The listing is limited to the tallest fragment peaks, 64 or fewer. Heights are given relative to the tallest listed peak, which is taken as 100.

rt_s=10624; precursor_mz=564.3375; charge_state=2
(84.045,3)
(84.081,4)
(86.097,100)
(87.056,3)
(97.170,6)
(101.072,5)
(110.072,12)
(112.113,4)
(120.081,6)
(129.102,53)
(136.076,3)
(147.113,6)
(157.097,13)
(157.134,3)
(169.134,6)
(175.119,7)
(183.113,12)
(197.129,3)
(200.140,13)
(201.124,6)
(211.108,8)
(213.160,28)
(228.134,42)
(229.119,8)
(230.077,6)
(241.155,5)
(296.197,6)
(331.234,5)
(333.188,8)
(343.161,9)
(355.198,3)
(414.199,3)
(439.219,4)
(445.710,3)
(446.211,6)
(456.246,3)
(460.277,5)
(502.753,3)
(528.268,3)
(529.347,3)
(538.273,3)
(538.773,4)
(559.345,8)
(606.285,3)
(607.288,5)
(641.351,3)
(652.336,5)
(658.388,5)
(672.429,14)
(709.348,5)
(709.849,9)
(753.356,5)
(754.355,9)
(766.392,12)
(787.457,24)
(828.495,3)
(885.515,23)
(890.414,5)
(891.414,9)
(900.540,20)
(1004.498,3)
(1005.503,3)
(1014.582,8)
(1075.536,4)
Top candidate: LNIDLVEALK
Estimated confidence: confident
Not ruled out: none
Molecular formula: C51H90N12O16 | Error: +0.6 ppm | Intensity explained: 60% | Bond coverage: 8 of 9 | Measured neutral mass: 1126.660 Da
Ion assignments:
- imm(L/I), 86.097
- y1-H2O, 129.102
- b2, 228.134
- internal LV, 213.160
- y7, 787.457
- y8, 900.540
- y6, 672.429
- a2, 200.140
- internal NID, 343.161
- internal ID, 229.119
- y5, 559.345
- b2-NH3, 211.108
- y9, 1014.582
- y1, 147.113
- internal ID-CO, 201.124
- y4, 460.277
- y3, 331.234
- imm(K-NH3), 84.081
- b4-NH3, 439.219
- b4, 456.246
- imm(N), 87.056
- imm(E-H2O), 84.045

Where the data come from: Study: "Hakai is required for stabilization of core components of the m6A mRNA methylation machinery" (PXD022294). Sample origin: Drosophila melanogaster. Recorded for this sample: strain: S2R+; material: cells; genotype: control knockdown (lacZ dsRNA). The peptides result from digestion with trypsin. Instrument: Q Exactive Plus; fragmentation: HCD.